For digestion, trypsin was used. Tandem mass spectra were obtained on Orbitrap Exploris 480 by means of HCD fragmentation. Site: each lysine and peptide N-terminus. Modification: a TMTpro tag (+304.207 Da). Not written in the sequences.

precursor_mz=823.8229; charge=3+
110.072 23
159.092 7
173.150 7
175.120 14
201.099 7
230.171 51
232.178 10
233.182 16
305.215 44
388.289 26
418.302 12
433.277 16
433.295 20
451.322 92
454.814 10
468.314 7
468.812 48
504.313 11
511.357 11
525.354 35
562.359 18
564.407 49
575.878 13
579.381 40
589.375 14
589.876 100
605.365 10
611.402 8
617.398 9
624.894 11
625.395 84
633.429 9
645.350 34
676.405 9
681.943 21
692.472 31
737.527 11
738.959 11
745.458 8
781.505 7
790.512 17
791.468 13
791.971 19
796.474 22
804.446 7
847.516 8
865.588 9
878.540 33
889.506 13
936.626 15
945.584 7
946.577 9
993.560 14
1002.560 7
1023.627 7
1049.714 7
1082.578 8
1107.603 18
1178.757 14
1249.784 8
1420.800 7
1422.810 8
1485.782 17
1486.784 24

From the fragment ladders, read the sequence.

A precursor at m/z 823.8229 with charge 3+ means a neutral mass of 2468.447 Da.

Reading from the C-terminal end, the y series starts at water plus a proton (19.018):
y1 451.322: +432.304 = K(+304.21)
y2 579.381: +128.059 = Q
y3 692.472: +113.091 = L/I
y(n) 878.540: +186.068 = possibly W, or A + D, or E + G
y(n) 993.560: +115.020 = D
y(n) 1107.603: +114.043 = N
Beyond the last y ion, up to the whole peptide (MH+): 1361.85 = an unresolved gap

The b-ion series, read from the N-terminus, with a start of 1.007 (one proton):
b1 737.527: +736.520 = K(+304.21) with the terminal +304.21
b(n) 865.588: +128.061 = possibly Q, or A + G
b(n) 936.626: +71.038 = A
b(n) 1049.714: +113.088 = L/I
b(n) 1178.757: +129.043 = E
b(n) 1249.784: +71.027 = A

Joining the ladders at b 1249.784 and y 1107.603: 113.07 = L/I

What the steps support is K<gap 128.061>ALEALND<gap 186.068>LQK; they leave the rest open. L is written for L/I.

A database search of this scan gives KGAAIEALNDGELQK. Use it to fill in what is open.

The gap of 128.061 is GA, calculated 128.059.
The gap of 186.068 is GE, calculated 186.064.
Total: 2468.442 Da calculated, 2468.447 Da from the precursor.

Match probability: 0.99
Matched peaks: 451.322 (y1); 579.381 (y2); 692.472 (y3); 878.540 (y5); 993.560 (y6); 1107.603 (y7); 737.527 (b1); 865.588 (b3); 433.295 (b3^2); 936.626 (b4); 468.812 (b4^2); 1049.714 (b5); 525.354 (b5^2); 1178.757 (b6); 589.876 (b6^2); 1249.784 (b7); 625.395 (b7^2); 681.943 (b8^2); 738.959 (b9^2); 796.474 (b10^2); 889.506 (b12^2); 562.359 (y2-NH3); 305.215 (cleaved tag)